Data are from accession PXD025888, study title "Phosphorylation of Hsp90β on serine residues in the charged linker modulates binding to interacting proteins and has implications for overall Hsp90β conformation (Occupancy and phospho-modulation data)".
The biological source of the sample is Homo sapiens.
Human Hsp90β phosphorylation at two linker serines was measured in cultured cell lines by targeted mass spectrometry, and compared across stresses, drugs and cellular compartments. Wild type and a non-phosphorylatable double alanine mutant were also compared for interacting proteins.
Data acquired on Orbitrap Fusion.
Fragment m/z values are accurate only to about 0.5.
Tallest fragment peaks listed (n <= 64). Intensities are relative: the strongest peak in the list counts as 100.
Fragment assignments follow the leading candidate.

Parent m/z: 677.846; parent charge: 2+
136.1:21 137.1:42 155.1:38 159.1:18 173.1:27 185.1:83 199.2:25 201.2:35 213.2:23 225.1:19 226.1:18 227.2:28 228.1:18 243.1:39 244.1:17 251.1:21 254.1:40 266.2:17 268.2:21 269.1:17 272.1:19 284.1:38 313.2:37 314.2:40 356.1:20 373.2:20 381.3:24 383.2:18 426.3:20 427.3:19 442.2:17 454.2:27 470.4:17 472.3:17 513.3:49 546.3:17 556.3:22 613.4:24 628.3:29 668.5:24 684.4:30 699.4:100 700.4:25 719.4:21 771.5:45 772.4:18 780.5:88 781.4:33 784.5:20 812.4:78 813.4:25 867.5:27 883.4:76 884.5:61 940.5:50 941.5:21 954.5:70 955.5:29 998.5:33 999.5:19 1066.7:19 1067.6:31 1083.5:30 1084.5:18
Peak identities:
159.1 → b2+
185.1 → y1+
254.1 → b3-H2O+
272.1 → b3+
313.2 → y2+
373.2 → a4+
383.2 → b4-H2O+
442.2 → y3+
454.2 → b5-H2O+
472.3 → b5+
513.3 → y4+
628.3 → y5+
699.4 → y6+
700.4 → y6+ isotope
812.4 → y7+
813.4 → y7+ isotope
883.4 → y8+
954.5 → y9+
955.5 → y9+ isotope
1083.5 → y10+
1084.5 → y10+ isotope
Sequence: ASLEAAIADAEQR[Label:13C(6)15N(4)]
Assignment confidence: 99%
Modified residues: a heavy SILAC label on R13
Monoisotopic mass: 1353.6764 Da
Matched intensity: 41%
Cleavages seen: 11 of 12
Source protein: Keratin, type II cytoskeletal 8 (KRT8, P05787)
Location: 329-341
Species: Homo sapiens
Neutral mass: 1353.677 Da